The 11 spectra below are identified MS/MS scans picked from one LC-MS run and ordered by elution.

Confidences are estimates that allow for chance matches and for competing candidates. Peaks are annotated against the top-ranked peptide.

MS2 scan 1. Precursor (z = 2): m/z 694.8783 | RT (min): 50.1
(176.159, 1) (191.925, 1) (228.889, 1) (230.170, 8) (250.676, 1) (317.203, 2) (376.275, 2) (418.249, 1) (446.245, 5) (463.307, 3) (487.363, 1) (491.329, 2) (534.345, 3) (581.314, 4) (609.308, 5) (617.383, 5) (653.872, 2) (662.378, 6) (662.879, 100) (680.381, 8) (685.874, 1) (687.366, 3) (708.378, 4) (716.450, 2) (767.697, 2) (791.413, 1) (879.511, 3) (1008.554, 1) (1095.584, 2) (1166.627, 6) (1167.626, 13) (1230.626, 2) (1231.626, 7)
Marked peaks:
230.170 → tag ion
317.203 → b(1)
376.275 → y(1)
418.249 → a(2)
446.245 → b(2)
463.307 → y(2)
534.345 → y(3)
581.314 → a(3)
609.308 → b(3)
617.383 → y(4)-CH4SO
662.879 → parent-CH4SO++
680.381 → a(4)
685.874 → parent-H2O++
708.378 → b(4)
716.450 → y(5)-CH4SO
791.413 → b(5)-CH4SO
879.511 → y(6)-CH4SO
1008.554 → y(7)-CH4SO
First choice: [TMT6plex]-SEYVM[Oxidation]ASK[TMT6plex] (confidence 90%)
Mods: a TMT 6/10/11-plex tag on the N-terminus, oxidation on M5 and a TMT 6/10/11-plex tag on K8
Molecular formula: C55[13C]8H103N11[15N]2O19S
Mass error: -0.2 ppm
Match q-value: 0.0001

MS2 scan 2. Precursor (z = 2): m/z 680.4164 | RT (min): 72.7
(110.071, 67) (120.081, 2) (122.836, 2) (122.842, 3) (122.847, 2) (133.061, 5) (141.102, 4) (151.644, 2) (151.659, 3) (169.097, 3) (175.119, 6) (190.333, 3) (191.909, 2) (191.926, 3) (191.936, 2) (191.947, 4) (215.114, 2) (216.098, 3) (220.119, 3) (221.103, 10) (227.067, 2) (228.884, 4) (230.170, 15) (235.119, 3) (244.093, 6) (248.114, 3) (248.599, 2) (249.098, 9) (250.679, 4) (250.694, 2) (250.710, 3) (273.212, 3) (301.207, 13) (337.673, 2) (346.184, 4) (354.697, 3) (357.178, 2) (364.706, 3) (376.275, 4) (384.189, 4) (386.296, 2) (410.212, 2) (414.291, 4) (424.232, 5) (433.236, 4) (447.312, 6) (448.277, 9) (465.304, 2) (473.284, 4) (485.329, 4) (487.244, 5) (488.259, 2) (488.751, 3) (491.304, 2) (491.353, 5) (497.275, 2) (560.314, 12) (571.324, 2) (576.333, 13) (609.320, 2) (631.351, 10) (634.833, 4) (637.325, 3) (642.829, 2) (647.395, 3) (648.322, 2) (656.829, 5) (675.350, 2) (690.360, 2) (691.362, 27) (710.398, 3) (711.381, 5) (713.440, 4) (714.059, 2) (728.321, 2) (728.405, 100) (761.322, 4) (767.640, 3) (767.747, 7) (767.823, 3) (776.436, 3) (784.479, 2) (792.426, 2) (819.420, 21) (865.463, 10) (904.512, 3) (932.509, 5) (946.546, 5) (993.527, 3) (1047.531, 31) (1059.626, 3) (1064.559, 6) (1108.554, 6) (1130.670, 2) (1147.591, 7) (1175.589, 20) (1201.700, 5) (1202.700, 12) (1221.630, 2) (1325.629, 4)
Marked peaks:
230.170 → tag ion
273.212 → a(1)
301.207 → b(1)
376.275 → y(1)
386.296 → a(2)
414.291 → b(2)
447.312 → y(2)
485.329 → b(3)
647.395 → y(4)
713.440 → b(5)
776.436 → y(5)
784.479 → b(6)
946.546 → y(7)
1059.626 → y(8)
First choice: [TMT6plex]-AIAVEAEAK[TMT6plex] (confidence 90%)
Mods: a TMT 6/10/11-plex tag on the N-terminus and a TMT 6/10/11-plex tag on K9
Molecular formula: C55[13C]8H108N12[15N]2O18
Mass error: +0.5 ppm
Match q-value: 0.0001
Another precursor seems to contribute: [TMT6plex]-AFQDQLDQHPASGALGR (3+, m/z 680.69): y(1) 175.119, b(2) 448.277, y(5) 473.284, y(6) 560.314, b(3) 576.333, y(7) 631.351, b(4) 691.362, y(8) 728.405, b(5) 819.420, y(9) 865.463, b(6) 932.509, y(10) 993.527, b(7) 1047.531, y(11) 1108.554, b(8) 1175.589, y(12) 1221.630

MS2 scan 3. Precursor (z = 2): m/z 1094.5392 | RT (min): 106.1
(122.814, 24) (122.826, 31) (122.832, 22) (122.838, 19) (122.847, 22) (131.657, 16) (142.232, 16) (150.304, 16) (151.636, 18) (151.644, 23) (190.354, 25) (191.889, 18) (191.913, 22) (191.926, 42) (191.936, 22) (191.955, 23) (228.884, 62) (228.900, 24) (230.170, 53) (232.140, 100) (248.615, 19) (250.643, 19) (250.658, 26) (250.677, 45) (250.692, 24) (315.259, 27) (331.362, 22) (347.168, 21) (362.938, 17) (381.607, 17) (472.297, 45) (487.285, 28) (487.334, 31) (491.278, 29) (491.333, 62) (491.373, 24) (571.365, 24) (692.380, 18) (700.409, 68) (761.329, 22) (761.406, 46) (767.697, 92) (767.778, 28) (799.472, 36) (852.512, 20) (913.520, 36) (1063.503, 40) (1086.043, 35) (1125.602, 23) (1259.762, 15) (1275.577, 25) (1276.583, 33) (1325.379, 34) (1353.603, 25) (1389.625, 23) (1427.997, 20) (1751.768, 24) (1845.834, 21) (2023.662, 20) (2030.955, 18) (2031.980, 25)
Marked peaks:
230.170 → tag ion
232.140 → y(2)
315.259 → a(1)
347.168 → y(3)
472.297 → b(2)
571.365 → b(3)
700.409 → b(4)
799.472 → b(5)
913.520 → b(6)
1063.503 → y(10)
1086.043 → parent-NH3++
1125.602 → b(8)
1275.577 → y(12)
1276.583 → y(12) isotope
1389.625 → y(13)
1845.834 → y(17)
First choice: [TMT6plex]-IEVEVNPDNSVTVTDDGR (confidence 90%)
Mods: a TMT 6/10/11-plex tag on the N-terminus
Molecular formula: C88[13C]4H151N24[15N]O36
Mass error: -10.0 ppm
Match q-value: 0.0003

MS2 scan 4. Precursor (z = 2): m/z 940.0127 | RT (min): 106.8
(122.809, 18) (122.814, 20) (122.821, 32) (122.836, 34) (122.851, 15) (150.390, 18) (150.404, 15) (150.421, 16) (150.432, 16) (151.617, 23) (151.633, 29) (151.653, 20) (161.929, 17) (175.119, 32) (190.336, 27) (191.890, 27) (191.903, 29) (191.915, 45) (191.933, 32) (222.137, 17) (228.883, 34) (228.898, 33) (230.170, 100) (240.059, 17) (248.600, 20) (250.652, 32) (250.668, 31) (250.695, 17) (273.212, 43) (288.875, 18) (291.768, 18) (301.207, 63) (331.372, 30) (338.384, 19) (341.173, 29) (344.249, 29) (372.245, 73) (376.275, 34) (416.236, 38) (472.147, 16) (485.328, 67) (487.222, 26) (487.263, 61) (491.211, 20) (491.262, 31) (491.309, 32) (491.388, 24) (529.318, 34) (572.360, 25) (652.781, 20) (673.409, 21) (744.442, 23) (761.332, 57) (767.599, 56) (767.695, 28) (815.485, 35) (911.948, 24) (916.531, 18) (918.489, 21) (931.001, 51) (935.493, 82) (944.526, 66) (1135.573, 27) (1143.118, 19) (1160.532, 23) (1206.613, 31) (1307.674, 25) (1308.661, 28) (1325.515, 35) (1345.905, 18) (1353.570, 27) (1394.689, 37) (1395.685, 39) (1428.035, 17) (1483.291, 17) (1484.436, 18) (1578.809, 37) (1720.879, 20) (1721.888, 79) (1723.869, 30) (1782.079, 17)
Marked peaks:
175.119 → y(1)
230.170 → tag ion
273.212 → a(1)
301.207 → b(1)
344.249 → a(2)
372.245 → b(2)
485.328 → b(3)
572.360 → b(4)
673.409 → b(5)
744.442 → b(6)
815.485 → b(7)
916.531 → a(8)
931.001 → parent-H2O++
935.493 → y(9)
944.526 → b(8)
1135.573 → y(11)
1206.613 → y(12)
1394.689 → y(14)
1395.685 → y(14) isotope
1578.809 → y(16)
First choice: [TMT6plex]-AALSTAAEPLSASSFAR (confidence 99%)
Mods: a TMT 6/10/11-plex tag on the N-terminus
Molecular formula: C79[13C]4H136N21[15N]O27
Mass error: +3.1 ppm
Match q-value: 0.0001

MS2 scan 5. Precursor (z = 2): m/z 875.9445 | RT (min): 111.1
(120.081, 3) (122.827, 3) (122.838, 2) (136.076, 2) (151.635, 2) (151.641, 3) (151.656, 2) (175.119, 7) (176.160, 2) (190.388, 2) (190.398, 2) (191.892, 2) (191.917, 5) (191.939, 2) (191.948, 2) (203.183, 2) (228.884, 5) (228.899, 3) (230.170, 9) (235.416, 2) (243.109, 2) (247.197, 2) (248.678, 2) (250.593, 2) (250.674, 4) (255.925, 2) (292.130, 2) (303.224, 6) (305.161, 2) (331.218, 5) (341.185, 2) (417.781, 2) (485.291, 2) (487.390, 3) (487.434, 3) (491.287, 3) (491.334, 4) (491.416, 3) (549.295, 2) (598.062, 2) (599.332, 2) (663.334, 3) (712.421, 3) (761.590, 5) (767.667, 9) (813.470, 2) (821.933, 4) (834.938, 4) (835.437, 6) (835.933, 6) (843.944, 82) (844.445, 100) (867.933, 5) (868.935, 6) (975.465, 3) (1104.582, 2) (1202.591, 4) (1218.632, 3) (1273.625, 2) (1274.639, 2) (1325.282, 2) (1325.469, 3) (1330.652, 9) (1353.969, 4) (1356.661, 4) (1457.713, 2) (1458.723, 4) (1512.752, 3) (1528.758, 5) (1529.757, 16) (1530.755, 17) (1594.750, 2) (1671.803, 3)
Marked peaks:
120.081 → F immonium
136.076 → Y immonium
175.119 → y(1)
230.170 → tag ion
303.224 → a(1)
305.161 → y(2)-NH3
331.218 → b(1)
485.291 → b(3)-CH4SO
549.295 → b(3)
599.332 → b(4)-CH4SO
663.334 → b(4)
712.421 → b(5)-CH4SO
813.470 → b(6)-CH4SO
843.944 → parent-CH4SO++
844.445 → parent-CH4SO++ isotope
975.465 → y(7)
1202.591 → y(9)
1218.632 → b(9)-CH4SO
1273.625 → y(10)
1274.639 → y(10) isotope
First choice: [TMT6plex]-TM[Oxidation]ANITYQNFFR (confidence 90%)
Mods: a TMT 6/10/11-plex tag on the N-terminus and oxidation on M2
Molecular formula: C76[13C]4H120N19[15N]O22S
Mass error: +1.9 ppm
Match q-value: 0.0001

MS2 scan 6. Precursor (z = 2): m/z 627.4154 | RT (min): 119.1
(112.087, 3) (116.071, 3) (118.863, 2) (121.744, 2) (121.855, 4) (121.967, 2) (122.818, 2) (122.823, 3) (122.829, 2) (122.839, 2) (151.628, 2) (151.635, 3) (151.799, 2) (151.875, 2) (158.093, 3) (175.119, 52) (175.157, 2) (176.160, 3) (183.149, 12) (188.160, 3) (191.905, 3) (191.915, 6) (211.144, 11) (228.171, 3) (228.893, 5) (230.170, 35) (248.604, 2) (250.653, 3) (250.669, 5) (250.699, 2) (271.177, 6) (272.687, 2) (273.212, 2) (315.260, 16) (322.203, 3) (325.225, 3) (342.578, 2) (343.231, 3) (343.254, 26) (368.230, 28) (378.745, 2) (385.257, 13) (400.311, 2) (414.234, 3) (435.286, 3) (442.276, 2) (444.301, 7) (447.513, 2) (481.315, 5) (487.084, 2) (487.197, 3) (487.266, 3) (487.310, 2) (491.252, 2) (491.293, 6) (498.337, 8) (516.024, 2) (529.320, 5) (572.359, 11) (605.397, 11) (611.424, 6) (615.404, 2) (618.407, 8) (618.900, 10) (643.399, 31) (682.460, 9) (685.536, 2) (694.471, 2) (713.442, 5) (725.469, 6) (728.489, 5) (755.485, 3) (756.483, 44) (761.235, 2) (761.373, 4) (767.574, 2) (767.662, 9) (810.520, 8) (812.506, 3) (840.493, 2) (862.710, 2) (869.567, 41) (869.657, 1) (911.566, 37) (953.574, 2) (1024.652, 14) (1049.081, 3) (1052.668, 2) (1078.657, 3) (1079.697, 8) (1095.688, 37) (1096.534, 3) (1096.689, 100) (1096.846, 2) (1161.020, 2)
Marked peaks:
112.087 → R-NH3 immonium
158.093 → y(1)-NH3
175.119 → y(1)
183.149 → internal LP-CO
211.144 → internal LP
230.170 → tag ion
271.177 → y(2)-NH3
315.260 → a(1)
343.254 → b(1)
368.230 → y(3)-NH3
385.257 → y(3)
414.234 → internal TQAI
444.301 → b(2)
481.315 → y(4)-NH3
498.337 → y(4)
572.359 → b(3)
611.424 → y(5)
615.404 → a(4)
618.407 → parent-H2O++
618.900 → parent-NH3++
643.399 → b(4)
682.460 → y(6)
728.489 → a(5)
756.483 → b(5)
810.520 → y(7)
869.567 → b(6)
911.566 → y(8)
1079.697 → b(8)
First choice: [TMT6plex]-LTQAILPIR (confidence 99%)
Mods: a TMT 6/10/11-plex tag on the N-terminus
Molecular formula: C55[13C]4H105N14[15N]O14
Mass error: +7.4 ppm
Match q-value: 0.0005

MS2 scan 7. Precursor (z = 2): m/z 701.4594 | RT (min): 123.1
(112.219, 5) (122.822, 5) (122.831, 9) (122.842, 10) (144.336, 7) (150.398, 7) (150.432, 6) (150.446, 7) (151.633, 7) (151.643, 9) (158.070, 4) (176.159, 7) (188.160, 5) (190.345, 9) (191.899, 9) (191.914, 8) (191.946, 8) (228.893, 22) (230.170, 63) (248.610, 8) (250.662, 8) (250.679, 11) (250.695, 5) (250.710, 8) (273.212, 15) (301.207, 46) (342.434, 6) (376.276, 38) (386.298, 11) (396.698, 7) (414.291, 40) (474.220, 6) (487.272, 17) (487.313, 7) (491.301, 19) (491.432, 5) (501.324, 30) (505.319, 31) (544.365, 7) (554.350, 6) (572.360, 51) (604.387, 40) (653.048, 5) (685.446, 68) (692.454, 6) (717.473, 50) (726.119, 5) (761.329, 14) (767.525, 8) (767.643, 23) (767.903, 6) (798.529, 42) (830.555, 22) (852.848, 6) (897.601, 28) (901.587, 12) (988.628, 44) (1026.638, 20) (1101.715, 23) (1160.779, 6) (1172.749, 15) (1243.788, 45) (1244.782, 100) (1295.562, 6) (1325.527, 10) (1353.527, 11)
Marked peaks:
230.170 → tag ion
273.212 → a(1)
301.207 → b(1)
376.276 → y(1)
386.298 → a(2)
414.291 → b(2)
487.313 → y(2)-H2O
501.324 → b(3)
505.319 → y(2)
544.365 → a(4)
554.350 → b(4)-H2O
572.360 → b(4)
604.387 → y(3)
685.446 → b(5)
692.454 → parent-H2O++
717.473 → y(4)
798.529 → b(6)
830.555 → y(5)
897.601 → b(7)
901.587 → y(6)
988.628 → y(7)
1026.638 → b(8)
1101.715 → y(8)
First choice: [TMT6plex]-ALSAILVEK[TMT6plex] (confidence 99%)
Mods: a TMT 6/10/11-plex tag on the N-terminus and a TMT 6/10/11-plex tag on K9
Molecular formula: C59[13C]8H118N12[15N]2O17
Mass error: +2.4 ppm
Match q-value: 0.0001

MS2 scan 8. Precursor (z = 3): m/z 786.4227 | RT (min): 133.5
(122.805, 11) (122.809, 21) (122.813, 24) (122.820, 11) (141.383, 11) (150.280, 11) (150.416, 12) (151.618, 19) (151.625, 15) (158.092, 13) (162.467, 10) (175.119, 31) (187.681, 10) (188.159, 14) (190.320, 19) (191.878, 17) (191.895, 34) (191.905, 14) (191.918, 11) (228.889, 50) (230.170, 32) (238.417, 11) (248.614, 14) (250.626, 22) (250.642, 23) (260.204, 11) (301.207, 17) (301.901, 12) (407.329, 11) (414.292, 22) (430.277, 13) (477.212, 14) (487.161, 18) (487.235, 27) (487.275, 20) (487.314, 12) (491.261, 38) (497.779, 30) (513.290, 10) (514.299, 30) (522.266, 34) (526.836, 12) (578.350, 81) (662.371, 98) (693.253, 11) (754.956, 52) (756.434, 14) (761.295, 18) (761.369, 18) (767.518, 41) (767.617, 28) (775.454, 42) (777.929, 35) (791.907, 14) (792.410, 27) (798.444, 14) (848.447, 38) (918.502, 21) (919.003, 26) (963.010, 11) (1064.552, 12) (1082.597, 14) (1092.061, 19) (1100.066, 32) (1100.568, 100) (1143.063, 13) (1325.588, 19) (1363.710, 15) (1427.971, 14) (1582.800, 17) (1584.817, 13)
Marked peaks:
158.092 → y(1)-NH3
175.119 → y(1)
230.170 → tag ion
497.779 → y(6)++
522.266 → y(4)
662.371 → b(4)
775.454 → b(5)
791.907 → y(11)++
848.447 → y(12)++
918.502 → b(12)++
919.003 → b(12)++ isotope
1363.710 → b(10)
1582.800 → y(11)
First choice: [TMT6plex]-GFLDLPVNYDK[TMT6plex]DEFAR (confidence 90%)
Mods: a TMT 6/10/11-plex tag on the N-terminus and a TMT 6/10/11-plex tag on K11
Molecular formula: C103[13C]8H167N23[15N]2O31
Mass error: -0.3 ppm
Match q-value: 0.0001

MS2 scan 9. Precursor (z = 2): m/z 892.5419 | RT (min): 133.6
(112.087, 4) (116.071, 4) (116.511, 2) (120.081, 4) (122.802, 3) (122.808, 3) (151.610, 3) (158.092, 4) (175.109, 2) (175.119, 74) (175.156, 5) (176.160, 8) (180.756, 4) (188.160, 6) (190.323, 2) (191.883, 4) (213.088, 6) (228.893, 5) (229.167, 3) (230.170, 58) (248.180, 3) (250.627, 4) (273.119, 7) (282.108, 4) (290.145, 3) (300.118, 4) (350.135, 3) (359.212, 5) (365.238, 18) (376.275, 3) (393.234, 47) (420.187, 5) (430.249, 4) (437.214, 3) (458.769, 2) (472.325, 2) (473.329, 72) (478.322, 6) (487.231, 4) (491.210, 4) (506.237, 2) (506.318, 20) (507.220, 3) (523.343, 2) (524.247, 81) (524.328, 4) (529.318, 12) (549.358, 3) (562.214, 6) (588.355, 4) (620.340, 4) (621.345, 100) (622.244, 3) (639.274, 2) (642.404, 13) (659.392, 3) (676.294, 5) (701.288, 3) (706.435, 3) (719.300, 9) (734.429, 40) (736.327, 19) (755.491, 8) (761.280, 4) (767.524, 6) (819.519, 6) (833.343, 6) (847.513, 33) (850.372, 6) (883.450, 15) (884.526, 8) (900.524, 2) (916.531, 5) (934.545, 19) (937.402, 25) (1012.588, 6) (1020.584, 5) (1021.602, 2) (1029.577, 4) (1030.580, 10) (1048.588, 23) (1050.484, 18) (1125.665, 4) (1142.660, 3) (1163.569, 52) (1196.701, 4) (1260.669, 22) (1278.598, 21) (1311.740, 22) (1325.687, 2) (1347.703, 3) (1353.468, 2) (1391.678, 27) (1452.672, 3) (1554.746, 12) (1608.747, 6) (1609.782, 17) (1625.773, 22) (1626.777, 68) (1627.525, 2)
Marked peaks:
230.170 → tag ion
359.212 → b(1)
376.275 → y(1)
430.249 → b(2)
473.329 → y(2)
529.318 → b(3)
588.355 → y(3)
642.404 → b(4)
659.392 → y(4)
755.491 → b(5)
884.526 → b(6)
900.524 → y(6)
1012.588 → b(7)
1029.577 → y(7)
1125.665 → b(8)
1142.660 → y(8)
1196.701 → b(9)
1311.740 → b(10)
First choice: [TMT6plex]-EAVLLEQLADPK[TMT6plex] (confidence 90%)
Mods: a TMT 6/10/11-plex tag on the N-terminus and a TMT 6/10/11-plex tag on K12
Molecular formula: C75[13C]8H140N16[15N]2O24
Mass error: +11.0 ppm
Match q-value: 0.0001
Another precursor seems to contribute: [TMT6plex]-YLDLISNPDSFDR (2+, m/z 892.46): y(1) 175.119, y(2) 290.145, y(3) 437.214, b(2) 506.318, y(4) 524.247, b(3) 621.345, y(5) 639.274, b(4) 734.429, y(6) 736.327, b(5) 847.513, y(7) 850.372, b(6) 934.545, y(8) 937.402, b(7) 1048.588, y(9) 1050.484, y(10) 1163.569, b(9) 1260.669, y(11) 1278.598, b(10) 1347.703, y(12) 1391.678

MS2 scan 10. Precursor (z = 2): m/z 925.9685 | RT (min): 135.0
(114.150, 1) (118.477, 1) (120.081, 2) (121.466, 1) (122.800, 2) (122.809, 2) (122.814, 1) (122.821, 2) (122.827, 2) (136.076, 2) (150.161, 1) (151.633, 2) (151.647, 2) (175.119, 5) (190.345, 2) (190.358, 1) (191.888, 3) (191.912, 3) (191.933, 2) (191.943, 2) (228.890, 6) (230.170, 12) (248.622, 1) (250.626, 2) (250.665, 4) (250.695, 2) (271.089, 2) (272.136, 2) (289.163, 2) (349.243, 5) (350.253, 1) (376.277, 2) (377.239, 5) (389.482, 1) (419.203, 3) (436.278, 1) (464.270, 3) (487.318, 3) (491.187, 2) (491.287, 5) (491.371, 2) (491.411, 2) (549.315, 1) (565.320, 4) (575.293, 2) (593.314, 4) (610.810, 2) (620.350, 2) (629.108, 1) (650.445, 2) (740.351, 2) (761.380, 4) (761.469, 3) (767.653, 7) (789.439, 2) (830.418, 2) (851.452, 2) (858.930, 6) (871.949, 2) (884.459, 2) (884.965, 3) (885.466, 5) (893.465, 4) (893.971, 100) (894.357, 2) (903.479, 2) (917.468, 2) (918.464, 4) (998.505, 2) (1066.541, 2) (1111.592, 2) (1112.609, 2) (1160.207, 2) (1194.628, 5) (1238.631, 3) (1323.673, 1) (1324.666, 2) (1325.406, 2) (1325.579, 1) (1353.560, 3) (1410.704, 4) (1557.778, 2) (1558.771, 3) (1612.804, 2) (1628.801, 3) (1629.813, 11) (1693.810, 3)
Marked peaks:
120.081 → F immonium
136.076 → Y immonium
175.119 → y(1)
230.170 → tag ion
272.136 → y(2)-NH3
289.163 → y(2)
349.243 → a(1)
377.239 → b(1)
419.203 → y(3)-NH3
436.278 → a(2)
464.270 → b(2)
549.315 → y(4)
565.320 → a(3)
593.314 → b(3)
620.350 → y(5)
740.351 → b(4)
789.439 → b(5)-CH4SO
884.459 → y(7)
893.971 → parent-CH4SO++
903.479 → b(6)-CH4SO
998.505 → y(8)
1066.541 → b(7)-CH4SO
1111.592 → y(9)
1194.628 → y(10)-CH4SO
1238.631 → b(9)-CH4SO
1323.673 → y(11)-CH4SO
1324.666 → y(11)-CH4SO isotope
1410.704 → y(12)-CH4SO
First choice: [TMT6plex]-FSEM[Oxidation]LNYTALFNR (confidence 99%)
Mods: a TMT 6/10/11-plex tag on the N-terminus and oxidation on M4
Molecular formula: C81[13C]4H128N19[15N]O24S
Mass error: -0.6 ppm
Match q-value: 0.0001

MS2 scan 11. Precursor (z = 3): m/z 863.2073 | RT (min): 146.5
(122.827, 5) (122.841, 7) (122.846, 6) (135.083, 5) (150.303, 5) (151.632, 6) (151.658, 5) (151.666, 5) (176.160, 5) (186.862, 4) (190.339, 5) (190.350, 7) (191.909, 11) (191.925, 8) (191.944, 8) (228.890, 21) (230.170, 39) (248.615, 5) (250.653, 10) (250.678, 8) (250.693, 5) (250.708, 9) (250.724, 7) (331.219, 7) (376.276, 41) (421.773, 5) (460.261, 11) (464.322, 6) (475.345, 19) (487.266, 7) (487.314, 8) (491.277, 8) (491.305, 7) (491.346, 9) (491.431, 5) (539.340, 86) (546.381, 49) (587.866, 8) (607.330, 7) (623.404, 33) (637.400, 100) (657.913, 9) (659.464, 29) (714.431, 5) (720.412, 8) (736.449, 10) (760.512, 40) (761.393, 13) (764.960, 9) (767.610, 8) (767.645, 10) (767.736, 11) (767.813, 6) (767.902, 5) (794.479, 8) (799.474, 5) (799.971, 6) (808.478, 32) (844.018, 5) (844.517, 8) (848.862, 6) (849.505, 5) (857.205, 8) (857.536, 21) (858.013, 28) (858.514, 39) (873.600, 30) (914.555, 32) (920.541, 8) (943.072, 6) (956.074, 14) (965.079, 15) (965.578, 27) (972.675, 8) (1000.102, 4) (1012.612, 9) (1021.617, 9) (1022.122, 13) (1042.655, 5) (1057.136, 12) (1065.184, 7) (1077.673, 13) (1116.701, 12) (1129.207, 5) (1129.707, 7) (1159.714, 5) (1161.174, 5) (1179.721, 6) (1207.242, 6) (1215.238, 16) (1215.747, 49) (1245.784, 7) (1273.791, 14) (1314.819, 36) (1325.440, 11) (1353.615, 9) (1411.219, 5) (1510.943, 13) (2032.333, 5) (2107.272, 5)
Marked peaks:
230.170 → tag ion
331.219 → b(1)
376.276 → y(1)
460.261 → b(2)
475.345 → y(2)
539.340 → b(5)++
546.381 → y(3)
587.866 → b(6)++
607.330 → b(3)
637.400 → b(7)++
657.913 → y(11)++
659.464 → y(4)
720.412 → b(4)
736.449 → b(9)++
760.512 → y(5)
764.960 → b(10)++
799.474 → b(11)-H2O++
799.971 → b(11)-NH3++
808.478 → b(11)++
849.505 → b(12)-NH3++
857.205 → parent-H2O+++
857.536 → parent-NH3+++
858.013 → b(12)++
858.514 → b(12)++ isotope
873.600 → y(6)
914.555 → b(13)++
956.074 → b(14)-H2O++
965.079 → b(14)++
965.578 → b(14)++ isotope
972.675 → y(7)
1012.612 → b(15)-H2O++
1021.617 → b(15)++
1022.122 → b(15)++ isotope
1057.136 → b(16)++
1077.673 → b(5)
1129.207 → y(17)++
1129.707 → y(17)++ isotope
1273.791 → b(7)
1314.819 → y(11)
1510.943 → y(13)
First choice: [TMT6plex]-TEFLK[TMT6plex]PVPTGSVLTLAVK[TMT6plex] (confidence 99%)
Mods: a TMT 6/10/11-plex tag on the N-terminus, a TMT 6/10/11-plex tag on K5 and a TMT 6/10/11-plex tag on K18
Molecular formula: C113[13C]12H210N23[15N]3O31
Mass error: +1.2 ppm
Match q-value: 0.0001

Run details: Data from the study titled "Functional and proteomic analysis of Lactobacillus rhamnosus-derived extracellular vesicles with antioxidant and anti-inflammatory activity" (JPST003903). This one is from Lacticaseibacillus rhamnosus. Vesicles lysed in 8 M urea, reduced with DTT, alkylated with iodoacetamide, trypsin digested, C18 desalted, TMT 6-plex labelled and pooled; nano-LC on PepMap C18 50 cm, 180 min gradient, Orbitrap Exploris 480. Experimental condition: strain: BS-Pro-8 (KCTC 15876BP); material: bacterial vesicles (extracellular vesicles and cell-derived vesicles, pooled); method: TMT 6-plex, nano-LC C18, Orbitrap Exploris 480; tmt channels: extracellular vesicles and cell-derived vesicles. Proteolysis: trypsin. Fragmentation = HCD.